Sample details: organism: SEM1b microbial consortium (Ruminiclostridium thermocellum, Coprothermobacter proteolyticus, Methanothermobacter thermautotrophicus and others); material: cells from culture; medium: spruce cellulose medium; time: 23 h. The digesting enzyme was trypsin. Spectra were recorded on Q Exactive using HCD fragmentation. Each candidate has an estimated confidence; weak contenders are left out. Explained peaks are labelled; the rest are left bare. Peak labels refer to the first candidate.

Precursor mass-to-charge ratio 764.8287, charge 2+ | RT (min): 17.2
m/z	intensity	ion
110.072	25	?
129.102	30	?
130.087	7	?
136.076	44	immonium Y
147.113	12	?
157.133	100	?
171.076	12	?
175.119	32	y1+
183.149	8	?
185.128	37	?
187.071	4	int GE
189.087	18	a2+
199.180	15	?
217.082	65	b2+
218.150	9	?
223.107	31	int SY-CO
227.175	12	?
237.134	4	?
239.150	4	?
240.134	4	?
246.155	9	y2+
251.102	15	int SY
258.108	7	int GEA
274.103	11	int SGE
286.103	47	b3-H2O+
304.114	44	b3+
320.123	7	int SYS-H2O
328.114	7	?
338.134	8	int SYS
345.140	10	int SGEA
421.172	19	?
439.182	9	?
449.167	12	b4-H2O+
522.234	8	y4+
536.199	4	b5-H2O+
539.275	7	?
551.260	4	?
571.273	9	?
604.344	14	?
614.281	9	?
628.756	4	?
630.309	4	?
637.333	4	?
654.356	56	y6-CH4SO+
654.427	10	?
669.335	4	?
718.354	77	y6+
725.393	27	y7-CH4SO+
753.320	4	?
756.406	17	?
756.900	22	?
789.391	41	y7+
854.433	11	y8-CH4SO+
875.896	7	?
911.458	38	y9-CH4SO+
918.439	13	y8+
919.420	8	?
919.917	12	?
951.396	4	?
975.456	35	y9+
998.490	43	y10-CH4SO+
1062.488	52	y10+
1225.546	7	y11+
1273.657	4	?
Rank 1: TDSYSGEAPVEM(ox)AR, probable
Mods: oxidation on M12 | Precursor mass error: -5.4 ppm | Bond coverage: 10 of 13 | Species: Acetivibrio thermocellus | Precursor neutral mass: 1527.643 Da